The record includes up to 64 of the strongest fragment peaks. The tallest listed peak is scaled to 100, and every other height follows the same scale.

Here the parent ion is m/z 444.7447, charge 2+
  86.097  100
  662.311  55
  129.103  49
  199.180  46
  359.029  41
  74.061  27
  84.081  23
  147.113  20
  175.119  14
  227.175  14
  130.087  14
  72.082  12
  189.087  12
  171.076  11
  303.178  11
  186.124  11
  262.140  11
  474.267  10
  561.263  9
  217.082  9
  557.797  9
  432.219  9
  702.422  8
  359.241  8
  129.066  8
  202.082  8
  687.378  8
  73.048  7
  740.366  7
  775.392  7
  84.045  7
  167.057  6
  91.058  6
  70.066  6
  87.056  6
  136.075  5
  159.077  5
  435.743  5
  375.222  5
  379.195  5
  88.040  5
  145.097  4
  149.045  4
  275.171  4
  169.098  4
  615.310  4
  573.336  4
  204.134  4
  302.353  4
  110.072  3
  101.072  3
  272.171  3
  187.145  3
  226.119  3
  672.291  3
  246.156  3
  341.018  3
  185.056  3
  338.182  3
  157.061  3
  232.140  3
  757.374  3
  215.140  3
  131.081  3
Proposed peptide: LLTEEQR [99%]
PTMs: none; Molecular formula: C37H65N11O14; Theoretical neutral mass: 887.4712 Da; Share of listed intensity explained: 44%; Bond coverage: 6 of 6; Neutral mass: 887.475 Da; Order not shown by the fragments: none
Fragment ions: 74.06: imm. T; 84.05: imm. E-18; 86.10: imm. L/I; 101.07: imm. Q; 175.12: y1; 199.18: a2; 227.18: b2; 303.18: y2; 379.20: y6-18^2; 432.22: y3; 435.74: p-18^2; 561.26: y4; 662.31: y5; 757.37: y6-18; 775.39: y6
Another precursor seems to contribute: SNNVDIAR [z=2] - 202.08: b2; 246.16: y2; 359.24: y3; 474.27: y4; 573.34: y5; 687.38: y6

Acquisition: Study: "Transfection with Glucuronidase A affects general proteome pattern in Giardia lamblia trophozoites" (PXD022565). The sample was prepared from Giardia duodenalis assemblage B. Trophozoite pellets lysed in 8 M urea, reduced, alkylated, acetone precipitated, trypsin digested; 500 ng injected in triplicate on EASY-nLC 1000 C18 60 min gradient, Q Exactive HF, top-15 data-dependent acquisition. Conditions of this sample: strain: WBC6; material: trophozoites; genotype: wild type (untransfected); medium: modified TYI-S-33. Proteins were subjected to digestion with trypsin. The measurements used Q Exactive HF as the mass spectrometer and HCD for fragmentation.